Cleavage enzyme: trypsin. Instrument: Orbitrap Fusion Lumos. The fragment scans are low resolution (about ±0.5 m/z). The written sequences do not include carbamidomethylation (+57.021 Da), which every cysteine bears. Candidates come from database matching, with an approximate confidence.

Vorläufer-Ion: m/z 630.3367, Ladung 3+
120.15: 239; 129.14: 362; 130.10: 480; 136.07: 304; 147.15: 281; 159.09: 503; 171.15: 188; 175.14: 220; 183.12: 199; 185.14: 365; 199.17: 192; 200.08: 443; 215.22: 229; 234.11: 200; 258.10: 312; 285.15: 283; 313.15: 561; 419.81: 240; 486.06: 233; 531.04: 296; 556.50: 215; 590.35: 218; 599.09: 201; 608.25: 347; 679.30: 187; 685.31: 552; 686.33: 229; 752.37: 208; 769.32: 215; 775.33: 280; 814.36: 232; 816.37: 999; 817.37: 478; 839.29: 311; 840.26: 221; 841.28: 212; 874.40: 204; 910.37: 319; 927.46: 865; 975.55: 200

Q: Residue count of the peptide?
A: Residues: 16.

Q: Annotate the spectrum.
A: 129.14 = y1-H2O; 136.07 = immonium Y; 147.15 = y1; 159.09 = immonium W; 258.10 = y5 2+; 556.50 = b4; 679.30 = b11-NH3 2+ or b11-H2O 2+; 685.31 = b5; 686.33 = b5 isotope; 816.37 = y7; 817.37 = y7 isotope; 839.29 = b7; 910.37 = b8

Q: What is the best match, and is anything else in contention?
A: WLKKEPGAYDWTPAVK
Confidence: almost certain, 98%

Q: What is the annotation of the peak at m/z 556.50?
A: m/z 556.50, ion b4, the first 4 residues (WLKK), charge 1+.

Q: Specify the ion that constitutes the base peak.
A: The ion y7 accounts for m/z 816.37: the last 7 residues (DWTPAVK), charge 1+.

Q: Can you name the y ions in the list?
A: y1, y5 and y7.